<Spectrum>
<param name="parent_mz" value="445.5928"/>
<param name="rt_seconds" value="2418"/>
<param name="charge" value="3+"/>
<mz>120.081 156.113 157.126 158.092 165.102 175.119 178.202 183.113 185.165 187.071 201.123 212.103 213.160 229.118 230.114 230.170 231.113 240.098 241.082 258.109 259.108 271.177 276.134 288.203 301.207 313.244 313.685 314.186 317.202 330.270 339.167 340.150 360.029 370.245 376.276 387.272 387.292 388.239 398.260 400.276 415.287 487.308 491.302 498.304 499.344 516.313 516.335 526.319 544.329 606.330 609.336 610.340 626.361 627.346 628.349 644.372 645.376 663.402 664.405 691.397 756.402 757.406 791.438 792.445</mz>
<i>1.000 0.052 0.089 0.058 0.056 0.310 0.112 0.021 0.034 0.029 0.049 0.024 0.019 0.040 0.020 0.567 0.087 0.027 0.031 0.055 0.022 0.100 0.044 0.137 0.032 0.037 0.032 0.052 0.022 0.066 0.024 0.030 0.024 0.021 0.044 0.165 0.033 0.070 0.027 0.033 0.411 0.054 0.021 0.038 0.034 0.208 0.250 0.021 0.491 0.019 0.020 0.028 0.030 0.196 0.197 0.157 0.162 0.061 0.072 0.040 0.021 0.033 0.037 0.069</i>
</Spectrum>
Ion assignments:
m/z 120.081: imm(F)
m/z 158.092: y1-NH3
m/z 175.119: y1
m/z 185.165: int(VL-CO)
m/z 187.071: int(GE)
m/z 201.123: int(EV-CO)
m/z 213.160: int(VL)
m/z 229.118: int(EV)
m/z 230.114: int(QE-CO)
m/z 230.170: tag ion
m/z 240.098: int(QE-H2O)
m/z 258.109: int(QE)
m/z 271.177: y2-NH3
m/z 276.134: int(FQ)
m/z 288.203: y2
m/z 313.685: y5-H2O++
m/z 330.270: a1
m/z 370.245: y3-NH3
m/z 387.272: y3
m/z 387.292: a2
m/z 398.260: b2-NH3
m/z 415.287: b2
m/z 498.304: y4-H2O
m/z 516.313: y4
m/z 516.335: a3
m/z 526.319: b3-H2O
m/z 544.329: b3
m/z 626.361: y5-H2O
m/z 627.346: y5-NH3
m/z 644.372: y5
m/z 663.402: a4
m/z 691.397: b4
m/z 791.438: y6
Candidate: K(tmt)GEFQEVLR (0.98)
Modifications: a TMT 6/10/11-plex tag on K1 | Theoretical neutral mass: 1333.7557 Da | Explained intensity: 75% | Bonds covered: 7 of 8 | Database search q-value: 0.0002 | Protein match: Transducin beta-like protein 2 (Tbl2, Q9R099) | Residues: 259-267 | Protein's organism: Mus musculus

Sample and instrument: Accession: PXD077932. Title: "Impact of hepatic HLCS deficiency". The sample was sourced from Mus musculus. Sample details: run type: fraction series; material: liver; genotype: Hlcs floxed; time: 24 h fasted; tmt mix: eGFP-injected control and iCre-injected Hlcs liver knockout; fraction: 18. The digesting enzyme was trypsin. Instrument used: Orbitrap Fusion Lumos. Fragmentation used: HCD.